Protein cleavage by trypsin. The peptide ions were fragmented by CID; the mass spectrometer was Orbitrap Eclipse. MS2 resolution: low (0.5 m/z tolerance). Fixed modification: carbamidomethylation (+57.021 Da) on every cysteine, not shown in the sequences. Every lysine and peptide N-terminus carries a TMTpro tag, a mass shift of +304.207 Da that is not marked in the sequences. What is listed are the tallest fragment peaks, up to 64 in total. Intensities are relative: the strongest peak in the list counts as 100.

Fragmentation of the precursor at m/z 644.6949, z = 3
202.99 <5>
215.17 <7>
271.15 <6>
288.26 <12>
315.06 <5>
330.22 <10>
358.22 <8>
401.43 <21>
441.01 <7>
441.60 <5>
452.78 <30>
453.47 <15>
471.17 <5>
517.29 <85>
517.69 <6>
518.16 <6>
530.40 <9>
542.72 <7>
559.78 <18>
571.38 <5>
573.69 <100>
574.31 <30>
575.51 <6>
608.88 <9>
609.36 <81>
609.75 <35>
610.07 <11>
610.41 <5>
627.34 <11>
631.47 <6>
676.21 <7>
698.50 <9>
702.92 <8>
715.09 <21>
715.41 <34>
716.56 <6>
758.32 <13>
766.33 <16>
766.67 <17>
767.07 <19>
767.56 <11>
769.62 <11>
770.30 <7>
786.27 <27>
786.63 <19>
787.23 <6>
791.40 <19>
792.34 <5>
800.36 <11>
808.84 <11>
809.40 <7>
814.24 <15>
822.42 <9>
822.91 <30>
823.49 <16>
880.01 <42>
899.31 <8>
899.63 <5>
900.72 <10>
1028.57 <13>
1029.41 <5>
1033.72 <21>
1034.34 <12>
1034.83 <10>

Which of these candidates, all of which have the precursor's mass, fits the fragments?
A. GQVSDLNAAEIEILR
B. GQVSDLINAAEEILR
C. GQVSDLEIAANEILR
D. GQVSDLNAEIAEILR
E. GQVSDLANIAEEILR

Answer: C
Matching b and y ions: 8 for A, 9 for B, 12 for C, 9 for D and 9 for E.

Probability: 99%
Marked peaks: 288.26 [y2], 401.43 [y3], 530.40 [y4], 715.41 [y6], 358.22 [y6²⁺], 899.63 [y8], 1028.57 [y9], 676.21 [b4], 791.40 [b5], 1033.72 [b7], 517.29 [b7²⁺], 573.69 [b8²⁺], 609.36 [b9²⁺], 766.67 [b12²⁺], 822.91 [b13²⁺], 271.15 [y2-NH3], 627.34 [y5-NH3], 786.27 [y14²⁺ or y7], 716.56 [y6 M+1], 792.34 [b5 M+1], 1029.41 [y9 M+1]